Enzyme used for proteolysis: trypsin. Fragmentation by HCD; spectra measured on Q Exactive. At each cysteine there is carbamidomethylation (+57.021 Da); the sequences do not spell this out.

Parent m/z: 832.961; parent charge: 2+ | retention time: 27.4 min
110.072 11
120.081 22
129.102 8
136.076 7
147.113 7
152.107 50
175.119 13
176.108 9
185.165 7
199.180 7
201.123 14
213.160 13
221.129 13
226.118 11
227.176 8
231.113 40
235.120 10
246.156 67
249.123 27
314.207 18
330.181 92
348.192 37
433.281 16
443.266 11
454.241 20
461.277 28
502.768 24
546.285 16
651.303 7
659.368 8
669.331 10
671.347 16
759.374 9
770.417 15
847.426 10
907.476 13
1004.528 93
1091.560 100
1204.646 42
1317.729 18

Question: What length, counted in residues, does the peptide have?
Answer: The peptide has 14 residues.

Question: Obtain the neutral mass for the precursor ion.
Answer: Applying (m/z − 1.00728) × 2 yields 1663.907 Da.

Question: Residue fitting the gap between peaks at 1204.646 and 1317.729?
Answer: The distance between the peaks is 113.083, which fits the residue mass of leucine or isoleucine (L/I), 113.084.

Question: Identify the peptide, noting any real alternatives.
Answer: FTVLISPHVNK(+68.03)DAR
P(correct): 99%

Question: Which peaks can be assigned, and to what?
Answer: 110.072 (Imm-H) | 120.081 (Imm-F) | 175.119 (y1) | 185.165 (int(VL-CO)) | 199.180 (int(LI-CO)) | 201.123 (int(TV)) | 213.160 (int(VL)) | 221.129 (a2) | 227.176 (int(LI)) | 231.113 (b2-H2O) | 235.120 (int(PH)) | 246.156 (y2) | 249.123 (b2) | 314.207 (int(TVL)) | 330.181 (b3-H2O) | 348.192 (b3) | 433.281 (a4) | 443.266 (b4-H2O) | 454.241 (y7++) | 461.277 (b4) | 502.768 (y8++) | 546.285 (y9++) | 659.368 (y11++) | 671.347 (y5) | 759.374 (int(PHVNK(+68.03)D)) | 770.417 (y6) | 907.476 (y7) | 1004.528 (y8) | 1091.560 (y9) | 1204.646 (y10) | 1317.729 (y11)

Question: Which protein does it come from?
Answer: Small ribosomal subunit protein uS10 (rpsJ, P0A7R7), residues 49 to 62.

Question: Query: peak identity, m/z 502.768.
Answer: m/z 502.768 is labelled y8++, which refers to the last 8 residues (PHVNKDAR), charge 2+.

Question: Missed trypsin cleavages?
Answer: Count: 0.